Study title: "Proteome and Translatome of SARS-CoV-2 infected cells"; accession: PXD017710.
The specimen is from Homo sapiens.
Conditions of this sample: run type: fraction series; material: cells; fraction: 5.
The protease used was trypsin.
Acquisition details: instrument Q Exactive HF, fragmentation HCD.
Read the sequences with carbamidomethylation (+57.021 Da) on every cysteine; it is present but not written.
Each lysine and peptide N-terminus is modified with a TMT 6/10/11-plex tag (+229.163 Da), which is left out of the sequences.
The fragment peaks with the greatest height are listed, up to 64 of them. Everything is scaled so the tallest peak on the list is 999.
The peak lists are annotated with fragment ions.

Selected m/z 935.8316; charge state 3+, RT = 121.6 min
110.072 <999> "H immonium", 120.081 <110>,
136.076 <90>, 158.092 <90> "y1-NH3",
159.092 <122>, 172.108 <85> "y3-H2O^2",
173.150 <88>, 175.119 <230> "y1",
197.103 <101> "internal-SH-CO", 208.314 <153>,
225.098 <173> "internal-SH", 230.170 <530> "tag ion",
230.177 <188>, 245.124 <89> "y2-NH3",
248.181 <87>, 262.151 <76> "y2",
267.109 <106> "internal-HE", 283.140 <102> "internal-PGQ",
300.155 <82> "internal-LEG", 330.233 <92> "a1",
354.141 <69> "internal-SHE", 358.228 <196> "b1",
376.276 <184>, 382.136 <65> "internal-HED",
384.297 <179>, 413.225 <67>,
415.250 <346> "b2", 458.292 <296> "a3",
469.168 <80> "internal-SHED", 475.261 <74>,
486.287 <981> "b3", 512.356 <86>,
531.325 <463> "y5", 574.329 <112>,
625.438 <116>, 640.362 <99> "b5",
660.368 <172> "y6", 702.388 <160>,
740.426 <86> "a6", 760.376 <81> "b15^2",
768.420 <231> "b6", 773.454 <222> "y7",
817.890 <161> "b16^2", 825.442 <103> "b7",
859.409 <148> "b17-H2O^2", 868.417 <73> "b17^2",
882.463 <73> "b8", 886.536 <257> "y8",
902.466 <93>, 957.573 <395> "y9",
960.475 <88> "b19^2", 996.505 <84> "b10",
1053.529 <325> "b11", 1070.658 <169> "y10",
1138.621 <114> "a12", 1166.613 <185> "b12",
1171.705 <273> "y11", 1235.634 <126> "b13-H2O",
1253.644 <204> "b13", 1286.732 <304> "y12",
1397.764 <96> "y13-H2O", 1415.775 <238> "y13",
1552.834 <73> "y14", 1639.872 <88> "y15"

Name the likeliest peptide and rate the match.
QGAPGQGGGGGLSHEDTLALLEGLVSR
Certainty: 99%

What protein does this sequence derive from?
SUN domain-containing protein 2 (SUN2, Q9UH99), residues 312 to 338.

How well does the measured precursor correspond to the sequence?
The calculated m/z comes out at 935.8279, for an error of +3.9 ppm.

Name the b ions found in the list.
b1, b2, b3, b5, b6, b7, b8, b10, b11, b12, b13, b15, b16, b17 and b19.